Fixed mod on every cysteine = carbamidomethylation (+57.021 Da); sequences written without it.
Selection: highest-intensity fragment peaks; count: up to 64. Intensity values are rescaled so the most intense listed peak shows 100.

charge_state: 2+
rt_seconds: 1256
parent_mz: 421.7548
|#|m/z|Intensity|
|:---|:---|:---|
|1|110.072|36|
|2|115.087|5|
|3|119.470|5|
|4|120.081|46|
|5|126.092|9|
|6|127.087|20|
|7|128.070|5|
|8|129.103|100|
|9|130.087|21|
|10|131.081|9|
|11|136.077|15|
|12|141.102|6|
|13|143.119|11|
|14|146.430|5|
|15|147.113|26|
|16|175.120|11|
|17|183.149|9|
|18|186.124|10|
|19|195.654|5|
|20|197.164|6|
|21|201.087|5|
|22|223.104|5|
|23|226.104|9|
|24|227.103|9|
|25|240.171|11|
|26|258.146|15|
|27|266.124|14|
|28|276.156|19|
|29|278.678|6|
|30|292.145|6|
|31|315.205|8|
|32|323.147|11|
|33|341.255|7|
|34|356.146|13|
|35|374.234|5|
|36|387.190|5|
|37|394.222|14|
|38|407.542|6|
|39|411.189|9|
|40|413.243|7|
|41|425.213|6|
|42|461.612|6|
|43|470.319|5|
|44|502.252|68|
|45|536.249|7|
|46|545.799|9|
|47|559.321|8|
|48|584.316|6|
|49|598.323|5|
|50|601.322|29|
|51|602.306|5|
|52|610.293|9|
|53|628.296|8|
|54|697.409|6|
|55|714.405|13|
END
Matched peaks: {"y1 +K": 147.113, "y2 +E": 276.156, "y4 +PE": 502.252, "y5 +V": 601.322, "y6 +L": 714.405, "b3 +KLV": 341.255, "y1-H2O": 129.103, "y1-NH3": 130.087, "y2-H2O": 258.146, "y3-H2O": 387.190, "precursor-NH3++": 413.243, "PEE internal": 356.146}
Best match: KLVPEEK
Certainty: 0.50
Next best: KIVPEEK (0.50)
Measured neutral mass: 841.495 Da

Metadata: Species in the dataset: Anolis carolinensis and Pogona vitticeps. Experimental condition: material: back skin. The digestion used trypsin. Spectra were acquired by HCD fragmentation; the instrument was Orbitrap Exploris 480.